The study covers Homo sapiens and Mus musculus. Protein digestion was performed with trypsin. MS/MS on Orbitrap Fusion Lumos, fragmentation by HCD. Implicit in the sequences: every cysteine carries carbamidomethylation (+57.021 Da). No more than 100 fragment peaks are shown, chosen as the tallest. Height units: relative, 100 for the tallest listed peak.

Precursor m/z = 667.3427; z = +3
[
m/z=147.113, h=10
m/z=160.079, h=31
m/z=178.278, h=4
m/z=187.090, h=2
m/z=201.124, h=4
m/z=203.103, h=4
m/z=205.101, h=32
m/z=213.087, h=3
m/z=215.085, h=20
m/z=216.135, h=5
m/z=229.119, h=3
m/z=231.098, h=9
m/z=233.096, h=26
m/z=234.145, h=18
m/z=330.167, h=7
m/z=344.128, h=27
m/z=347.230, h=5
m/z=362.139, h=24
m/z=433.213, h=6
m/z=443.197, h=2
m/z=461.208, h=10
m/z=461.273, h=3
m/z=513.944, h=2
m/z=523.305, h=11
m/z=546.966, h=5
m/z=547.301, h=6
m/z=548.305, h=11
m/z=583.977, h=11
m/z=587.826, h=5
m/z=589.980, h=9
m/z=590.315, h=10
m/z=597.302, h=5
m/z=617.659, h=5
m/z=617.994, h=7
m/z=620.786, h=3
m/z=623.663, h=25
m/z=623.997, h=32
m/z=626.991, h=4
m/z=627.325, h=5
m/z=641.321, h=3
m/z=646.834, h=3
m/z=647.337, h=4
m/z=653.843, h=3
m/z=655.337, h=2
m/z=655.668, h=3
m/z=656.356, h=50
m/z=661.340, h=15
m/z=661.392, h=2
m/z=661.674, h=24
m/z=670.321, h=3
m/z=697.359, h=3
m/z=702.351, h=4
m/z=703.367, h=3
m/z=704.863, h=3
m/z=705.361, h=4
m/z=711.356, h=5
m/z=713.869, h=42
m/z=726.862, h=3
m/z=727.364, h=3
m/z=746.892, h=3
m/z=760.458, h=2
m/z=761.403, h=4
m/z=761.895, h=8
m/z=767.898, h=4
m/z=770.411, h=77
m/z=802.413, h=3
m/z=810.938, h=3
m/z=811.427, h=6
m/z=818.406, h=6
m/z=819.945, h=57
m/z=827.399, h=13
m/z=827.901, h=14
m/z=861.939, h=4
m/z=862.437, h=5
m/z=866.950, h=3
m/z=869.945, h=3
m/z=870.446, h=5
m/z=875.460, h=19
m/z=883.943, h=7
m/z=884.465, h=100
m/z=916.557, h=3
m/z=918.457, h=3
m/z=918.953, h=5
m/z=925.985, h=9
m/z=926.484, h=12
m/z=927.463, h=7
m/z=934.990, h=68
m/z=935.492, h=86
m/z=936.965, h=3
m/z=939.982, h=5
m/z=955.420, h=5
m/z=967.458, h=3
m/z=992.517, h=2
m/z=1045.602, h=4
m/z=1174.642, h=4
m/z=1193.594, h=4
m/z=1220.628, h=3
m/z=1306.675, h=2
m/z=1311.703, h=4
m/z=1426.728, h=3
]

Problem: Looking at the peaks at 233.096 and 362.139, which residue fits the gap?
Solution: A difference of 129.043 is observed; it matches glutamate (E), residue mass 129.043.

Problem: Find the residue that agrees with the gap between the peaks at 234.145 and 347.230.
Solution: The two peaks differ by 113.085; this matches leucine or isoleucine (L/I), residue mass 113.084.

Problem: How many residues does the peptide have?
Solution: 17 amino acid residues.

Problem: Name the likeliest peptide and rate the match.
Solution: {"MTEVLDHEERVISNLSK": "99%"}

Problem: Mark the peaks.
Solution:
mz,ion
147.113,y1 +K
234.145,y2 +S
347.230,y3 +L
461.273,y4 +N
548.305,y5 +S
661.392,y6 +I
760.458,y7 +V
916.557,y8 +R
1045.602,y9 +E
523.305,y9++
1174.642,y10 +E
587.826,y10++
1311.703,y11 +H
656.356,y11++
1426.728,y12 +D
713.869,y12++
770.411,y13++ +L
819.945,y14++ +V
546.966,y14+++
884.465,y15++ +E
589.980,y15+++
934.990,y16++ +T
623.663,y16+++
233.096,b2 +MT
362.139,b3 +E
461.208,b4 +V
955.420,b8
620.786,b10++ +ER
670.321,b11++ +V
726.862,b12++ +I
827.399,b14++ +SN
883.943,b15++ +L
927.463,b16++ +S
216.135,y2-H2O
704.863,y12-H2O++
705.361,y12-NH3++
761.403,y13-H2O++
761.895,y13-NH3++
810.938,y14-H2O++
811.427,y14-NH3++
875.460,y15-H2O++
925.985,y16-H2O++
926.484,y16-NH3++
215.085,b2-H2O
344.128,b3-H2O
443.197,b4-H2O
918.457,b16-H2O++
918.953,b16-NH3++
205.101,a2
433.213,a4
661.340,precursor-H2O+++
661.674,precursor-NH3+++
201.124,internal IS
203.103,internal TE-CO
213.087,internal TE-H2O
229.119,internal EV
231.098,internal TE
330.167,internal TEV
547.301,y14+++ 13C
590.315,y15+++ 13C
623.997,y16+++ 13C
727.364,b12++ 13C
827.901,b14++ 13C
935.492,y16++ 13C